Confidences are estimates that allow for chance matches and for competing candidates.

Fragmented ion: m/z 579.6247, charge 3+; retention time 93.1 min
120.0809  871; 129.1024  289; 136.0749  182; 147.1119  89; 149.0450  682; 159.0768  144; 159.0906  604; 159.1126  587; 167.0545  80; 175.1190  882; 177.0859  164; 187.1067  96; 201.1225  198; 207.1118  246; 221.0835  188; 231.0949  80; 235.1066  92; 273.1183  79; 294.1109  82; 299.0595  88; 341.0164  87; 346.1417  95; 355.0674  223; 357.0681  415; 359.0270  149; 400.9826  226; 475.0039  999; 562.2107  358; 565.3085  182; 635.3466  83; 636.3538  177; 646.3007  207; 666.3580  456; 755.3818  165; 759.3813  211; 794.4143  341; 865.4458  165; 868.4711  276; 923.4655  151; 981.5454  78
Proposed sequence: GGWTELDLAQTNYLR (probable, 90%)
Modified residues: none; Formula: C77H117N21O25; Precursor error: -0.4 ppm; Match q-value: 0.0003; Observed mass: 1735.852 Da; Order not fixed by the main ion series: G1-L8, N12-L14
Marked peaks: immonium Y (136.0749) | immonium W (159.0906) | y1 (175.1190) | y4 (565.3085) | y5 (666.3580) | y6 (794.4143) | y7 (865.4458)

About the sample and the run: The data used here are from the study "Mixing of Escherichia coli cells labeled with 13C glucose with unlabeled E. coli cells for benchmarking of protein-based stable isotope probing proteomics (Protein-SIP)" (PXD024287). Sample from Escherichia coli. Sample details: strain: K-12; material: cell pellet; medium: M9 minimal medium with glucose. The proteins underwent trypsin digestion. The measurements used Q Exactive Plus as the mass spectrometer and HCD for fragmentation.